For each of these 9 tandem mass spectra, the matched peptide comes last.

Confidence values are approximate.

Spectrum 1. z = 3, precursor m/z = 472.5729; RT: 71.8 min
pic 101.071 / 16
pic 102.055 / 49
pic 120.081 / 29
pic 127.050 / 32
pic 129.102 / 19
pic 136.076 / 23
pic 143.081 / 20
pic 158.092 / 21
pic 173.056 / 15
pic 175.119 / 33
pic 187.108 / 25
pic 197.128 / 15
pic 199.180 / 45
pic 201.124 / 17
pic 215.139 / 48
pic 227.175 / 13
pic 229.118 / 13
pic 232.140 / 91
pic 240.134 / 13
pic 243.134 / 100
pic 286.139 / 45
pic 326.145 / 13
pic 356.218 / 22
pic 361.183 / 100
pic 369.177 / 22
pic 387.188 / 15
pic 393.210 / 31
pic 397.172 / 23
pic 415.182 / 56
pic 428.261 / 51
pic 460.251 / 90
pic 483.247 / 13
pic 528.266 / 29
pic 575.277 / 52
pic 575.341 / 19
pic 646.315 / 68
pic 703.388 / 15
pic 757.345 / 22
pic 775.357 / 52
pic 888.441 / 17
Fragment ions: 102.055: imm E, 158.092: y1-NH3, 173.056: b2, 175.119: y1, 199.180: int II-CO, 201.124: int DL-CO, 215.139: int LE-CO, 227.175: int II, 229.118: int DL, 232.140: y2, 243.134: int LE, 286.139: b3, 356.218: int LEI, 361.183: y3, 387.188: a4, 397.172: b4-H2O, 415.182: b4, 460.251: y4, 528.266: b5, 575.277: y5, 646.315: y6, 757.345: y7-H2O, 775.357: y7, 888.441: y8
Leading candidate: GDLEIIEADVEGR, probability 0.99
Elemental formula: C59H98N16O24; Calculated monoisotopic mass: 1414.6940 Da; Error: +2.0 ppm; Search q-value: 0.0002; Protein match: Lamin-C (LamC, Q03427); Taxon: Drosophila melanogaster

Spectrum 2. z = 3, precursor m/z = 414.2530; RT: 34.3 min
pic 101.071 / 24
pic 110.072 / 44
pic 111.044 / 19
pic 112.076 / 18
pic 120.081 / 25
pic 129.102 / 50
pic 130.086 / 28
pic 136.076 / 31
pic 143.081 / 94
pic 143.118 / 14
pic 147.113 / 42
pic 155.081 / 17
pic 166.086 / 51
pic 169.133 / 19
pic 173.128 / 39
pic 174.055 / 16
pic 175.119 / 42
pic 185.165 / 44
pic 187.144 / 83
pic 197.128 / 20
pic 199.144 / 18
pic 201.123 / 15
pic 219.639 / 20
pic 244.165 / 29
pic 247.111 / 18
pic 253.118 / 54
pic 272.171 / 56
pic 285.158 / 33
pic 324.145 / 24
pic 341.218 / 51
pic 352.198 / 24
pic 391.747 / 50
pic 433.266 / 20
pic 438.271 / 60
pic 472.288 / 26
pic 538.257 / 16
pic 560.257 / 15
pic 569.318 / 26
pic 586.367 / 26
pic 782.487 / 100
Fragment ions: 175.119: y1, 185.165: a2, 391.747: y7^2, 433.266: b8-NH3^2, 586.367: y5, 782.487: y7
Leading candidate: IVVM[Oxidation]PVVKPSR, probability 0.90
Elemental formula: C56H101N15O14S; Calculated monoisotopic mass: 1239.7373 Da; Error: -0.1 ppm; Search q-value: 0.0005; Protein match: Serine/threonine-protein kinase PRP4 homolog (Prp4k, X2JAG8); Taxon: Drosophila melanogaster

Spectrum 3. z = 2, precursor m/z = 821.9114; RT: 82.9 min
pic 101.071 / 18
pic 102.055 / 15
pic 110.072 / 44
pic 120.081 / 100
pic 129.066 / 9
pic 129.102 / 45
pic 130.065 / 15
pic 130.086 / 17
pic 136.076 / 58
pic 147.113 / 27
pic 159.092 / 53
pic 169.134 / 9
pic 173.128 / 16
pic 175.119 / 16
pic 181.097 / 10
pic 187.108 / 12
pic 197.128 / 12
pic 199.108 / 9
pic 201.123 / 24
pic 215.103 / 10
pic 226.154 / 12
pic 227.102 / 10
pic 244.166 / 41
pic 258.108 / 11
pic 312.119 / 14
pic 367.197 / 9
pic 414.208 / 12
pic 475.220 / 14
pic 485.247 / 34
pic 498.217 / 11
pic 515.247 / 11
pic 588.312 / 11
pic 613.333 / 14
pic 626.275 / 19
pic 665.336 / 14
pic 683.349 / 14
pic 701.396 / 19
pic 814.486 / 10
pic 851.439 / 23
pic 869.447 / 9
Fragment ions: 101.071: imm Q, 102.055: imm E, 175.119: y1, 312.119: b3, 475.220: y5, 588.312: y6, 701.396: y7, 814.486: y8
Leading candidate: [Gln->pyro-Glu]-QEAAEGM[Oxidation]LIILAGGDR, probability 0.90
Elemental formula: C69H115N19O25S; Calculated monoisotopic mass: 1641.8032 Da; Error: +3.1 ppm; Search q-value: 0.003; Protein match: Cytokine-like nuclear factor N-PAC (Ndf, Q8T079); Taxon: Drosophila melanogaster

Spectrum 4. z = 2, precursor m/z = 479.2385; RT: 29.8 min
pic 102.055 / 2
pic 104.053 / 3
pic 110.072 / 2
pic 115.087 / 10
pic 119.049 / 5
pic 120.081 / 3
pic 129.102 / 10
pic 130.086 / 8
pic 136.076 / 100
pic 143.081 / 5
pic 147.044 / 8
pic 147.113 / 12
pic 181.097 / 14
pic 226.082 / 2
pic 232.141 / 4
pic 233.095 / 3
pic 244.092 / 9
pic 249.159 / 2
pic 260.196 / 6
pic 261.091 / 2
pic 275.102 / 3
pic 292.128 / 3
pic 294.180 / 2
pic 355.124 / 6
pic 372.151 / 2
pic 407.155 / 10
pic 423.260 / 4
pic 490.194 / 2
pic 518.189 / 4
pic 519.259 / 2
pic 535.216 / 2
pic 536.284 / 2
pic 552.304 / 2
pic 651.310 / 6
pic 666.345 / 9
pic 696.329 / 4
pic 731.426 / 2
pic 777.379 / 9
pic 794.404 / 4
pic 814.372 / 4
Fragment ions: 102.055: imm E, 129.102: y1-H2O, 130.086: y1-NH3, 136.076: imm Y, 147.113: y1, 226.082: int NE-H2O, 244.092: int NE, 260.196: y2, 275.102: b2-NH3, 292.128: b2, 372.151: int QNE, 407.155: int NEY, 423.260: y3, 518.189: b4-NH3, 535.216: b4, 552.304: y4, 666.345: y5, 777.379: y6-NH3, 794.404: y6
Leading candidate: YQNEYIK, probability 0.99
Elemental formula: C44H64N10O14; Calculated monoisotopic mass: 956.4603 Da; Error: +2.2 ppm; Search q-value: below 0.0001; Protein match: Large ribosomal subunit protein uL30 (RpL7, P32100); Taxon: Drosophila melanogaster

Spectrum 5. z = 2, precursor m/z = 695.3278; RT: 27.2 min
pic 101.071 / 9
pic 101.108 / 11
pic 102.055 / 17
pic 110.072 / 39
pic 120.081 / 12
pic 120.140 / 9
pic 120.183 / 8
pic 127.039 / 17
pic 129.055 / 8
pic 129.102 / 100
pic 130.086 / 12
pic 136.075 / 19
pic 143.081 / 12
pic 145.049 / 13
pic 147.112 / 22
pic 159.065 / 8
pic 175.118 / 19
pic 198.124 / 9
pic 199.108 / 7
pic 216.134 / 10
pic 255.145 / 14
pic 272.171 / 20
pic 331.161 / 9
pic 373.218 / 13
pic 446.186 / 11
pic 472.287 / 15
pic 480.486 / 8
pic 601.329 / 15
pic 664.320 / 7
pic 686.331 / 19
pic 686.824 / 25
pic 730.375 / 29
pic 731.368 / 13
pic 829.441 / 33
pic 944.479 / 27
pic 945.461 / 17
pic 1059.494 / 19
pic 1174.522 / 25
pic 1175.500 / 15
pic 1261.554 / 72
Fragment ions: 101.108: a1, 102.055: imm E, 175.118: y1, 198.124: b2-H2O, 199.108: b2-NH3, 216.134: b2, 255.145: y2-NH3, 272.171: y2, 331.161: b3, 373.218: y3, 446.186: b4, 472.287: y4, 601.329: y5, 686.331: p-H2O^2, 730.375: y6, 829.441: y7, 944.479: y8, 1059.494: y9, 1174.522: y10, 1261.554: y11
Leading candidate: KSDDDVEEVTPR, probability 0.99
Elemental formula: C56H92N16O25; Calculated monoisotopic mass: 1388.6420 Da; Error: -0.7 ppm; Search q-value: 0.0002; Protein match: DNA topoisomerase 2 (Top2, P15348); Taxon: Drosophila melanogaster

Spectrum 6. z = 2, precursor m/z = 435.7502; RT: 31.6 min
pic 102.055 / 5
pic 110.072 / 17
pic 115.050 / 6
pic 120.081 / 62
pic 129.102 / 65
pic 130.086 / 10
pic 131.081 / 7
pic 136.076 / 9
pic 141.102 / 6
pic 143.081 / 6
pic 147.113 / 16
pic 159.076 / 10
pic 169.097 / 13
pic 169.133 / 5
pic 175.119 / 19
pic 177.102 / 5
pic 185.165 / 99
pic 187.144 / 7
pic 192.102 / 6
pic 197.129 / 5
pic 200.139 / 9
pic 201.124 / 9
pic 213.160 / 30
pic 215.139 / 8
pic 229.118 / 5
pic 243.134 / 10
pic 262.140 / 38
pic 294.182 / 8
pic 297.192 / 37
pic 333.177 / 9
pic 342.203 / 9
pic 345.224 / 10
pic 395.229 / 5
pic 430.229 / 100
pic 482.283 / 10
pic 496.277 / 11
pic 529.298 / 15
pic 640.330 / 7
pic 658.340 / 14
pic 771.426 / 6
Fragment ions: 102.055: imm E, 141.102: int PA-CO, 169.097: int PA, 169.133: int VP-CO, 185.165: a2, 197.129: int VP, 200.139: int AK, 201.124: int EV-CO, 213.160: b2, 215.139: int IE-CO, 229.118: int EV, 243.134: int IE, 262.140: y2, 297.192: int PAK, 333.177: y3, 342.203: b3, 430.229: y4, 529.298: y5, 640.330: y6-H2O, 658.340: y6, 771.426: y7
Leading candidate: VIEVPAKD, probability 0.99
Elemental formula: C39H67N9O13; Calculated monoisotopic mass: 869.4858 Da; Error: +0.0 ppm; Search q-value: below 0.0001; Protein match: Inactive selenide, water dikinase-like protein (Sps1, O18373); Taxon: Drosophila melanogaster

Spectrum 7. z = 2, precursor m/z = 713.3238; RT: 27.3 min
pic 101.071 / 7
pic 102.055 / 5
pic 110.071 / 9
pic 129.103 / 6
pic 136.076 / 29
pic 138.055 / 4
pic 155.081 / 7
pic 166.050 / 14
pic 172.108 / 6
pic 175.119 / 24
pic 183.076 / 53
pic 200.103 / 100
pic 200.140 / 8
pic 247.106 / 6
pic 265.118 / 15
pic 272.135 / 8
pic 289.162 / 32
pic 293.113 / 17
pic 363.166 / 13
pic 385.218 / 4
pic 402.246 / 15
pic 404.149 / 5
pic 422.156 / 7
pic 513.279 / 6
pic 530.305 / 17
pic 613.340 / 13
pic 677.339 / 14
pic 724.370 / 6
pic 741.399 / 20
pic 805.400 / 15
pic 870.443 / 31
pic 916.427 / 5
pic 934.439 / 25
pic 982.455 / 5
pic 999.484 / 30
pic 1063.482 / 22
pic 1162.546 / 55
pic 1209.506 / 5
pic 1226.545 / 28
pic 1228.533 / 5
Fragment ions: 101.071: imm Q, 102.055: imm E, 136.076: imm Y, 172.108: a2, 175.119: y1, 183.076: b2-NH3, 200.103: b2, 265.118: int YE-CO, 272.135: y2-NH3, 289.162: y2, 293.113: int YE, 363.166: b3, 385.218: y3-NH3, 402.246: y3, 422.156: int YEE, 513.279: y4-NH3, 530.305: y4, 613.340: y5-CH4SO, 677.339: y5, 741.399: y6-CH4SO, 805.400: y6, 870.443: y7-CH4SO, 916.427: y7-H2O, 934.439: y7, 999.484: y8-CH4SO, 1063.482: y8, 1162.546: y9-CH4SO, 1226.545: y9
Leading candidate: AQYEEQM[Oxidation]QINR, probability 0.99
Elemental formula: C58H92N18O22S; Calculated monoisotopic mass: 1424.6354 Da; Error: -1.7 ppm; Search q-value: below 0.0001; Protein match: Lamin Dm0 (Lam, P08928); Taxon: Drosophila melanogaster

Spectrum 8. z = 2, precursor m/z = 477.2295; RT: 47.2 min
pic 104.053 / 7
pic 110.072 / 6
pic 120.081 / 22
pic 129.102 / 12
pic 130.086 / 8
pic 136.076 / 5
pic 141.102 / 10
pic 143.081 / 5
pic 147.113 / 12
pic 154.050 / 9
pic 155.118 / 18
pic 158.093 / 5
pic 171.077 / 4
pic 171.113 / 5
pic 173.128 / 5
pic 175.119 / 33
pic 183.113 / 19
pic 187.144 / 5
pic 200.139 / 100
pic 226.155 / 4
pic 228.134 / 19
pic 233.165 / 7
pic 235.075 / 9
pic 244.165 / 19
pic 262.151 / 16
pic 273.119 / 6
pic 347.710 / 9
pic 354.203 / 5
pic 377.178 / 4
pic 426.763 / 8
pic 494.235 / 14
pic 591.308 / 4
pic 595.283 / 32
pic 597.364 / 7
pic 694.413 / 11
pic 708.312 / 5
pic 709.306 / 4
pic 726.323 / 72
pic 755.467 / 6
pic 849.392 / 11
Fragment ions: 104.053: imm M, 120.081: imm F, 158.093: y1-NH3, 175.119: y1, 200.139: a2, 228.134: b2, 273.119: y2-NH3, 494.235: y4, 595.283: y5, 708.312: y6-H2O, 726.323: y6
Leading candidate: NIMTGFDR, probability 0.99
Elemental formula: C40H64N12O13S; Calculated monoisotopic mass: 952.4437 Da; Error: +0.8 ppm; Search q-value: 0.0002; Protein match: LD11307p (Dmel\CG8545, A1Z909); Taxon: Drosophila melanogaster

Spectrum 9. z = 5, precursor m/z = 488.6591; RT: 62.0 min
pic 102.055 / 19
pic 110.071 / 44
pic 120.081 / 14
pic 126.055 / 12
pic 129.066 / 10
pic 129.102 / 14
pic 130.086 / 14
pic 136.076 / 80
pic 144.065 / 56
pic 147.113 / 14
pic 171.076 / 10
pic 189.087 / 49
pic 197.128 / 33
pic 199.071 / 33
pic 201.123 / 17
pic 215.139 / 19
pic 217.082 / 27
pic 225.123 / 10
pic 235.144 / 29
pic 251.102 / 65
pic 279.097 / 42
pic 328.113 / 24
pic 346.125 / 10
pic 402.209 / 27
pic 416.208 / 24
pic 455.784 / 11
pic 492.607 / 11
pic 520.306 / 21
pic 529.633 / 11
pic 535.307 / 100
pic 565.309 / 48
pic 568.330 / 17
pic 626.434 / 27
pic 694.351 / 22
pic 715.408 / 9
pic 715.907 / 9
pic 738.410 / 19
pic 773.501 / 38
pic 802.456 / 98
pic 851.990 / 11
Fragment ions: 102.055: imm E, 110.071: imm H, 120.081: imm F, 129.102: y1-H2O, 130.086: y1-NH3, 136.076: imm Y, 147.113: y1, 189.087: a2, 197.128: int VP, 199.071: b2-H2O, 217.082: b2, 251.102: int DY-CO, 279.097: int DY, 328.113: b3-H2O, 346.125: b3, 455.784: y7^2, 520.306: y8^2, 535.307: y13^3, 565.309: int PVRPD, 568.330: y14^3, 626.434: y5, 694.351: int PVRPDE, 773.501: y6, 802.456: y13^2, 851.990: y14^2
Leading candidate: DTELDYVPVRPDEHFIRPIK, probability 0.90
Elemental formula: C111H171N29O33; Calculated monoisotopic mass: 2438.2594 Da; Error: -0.1 ppm; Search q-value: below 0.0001; Protein match: Protein panoramix (Panx, Q9W2H9); Taxon: Drosophila melanogaster

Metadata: Source species: Drosophila melanogaster. The protease here was trypsin. Which instrument and fragmentation? Q Exactive and HCD.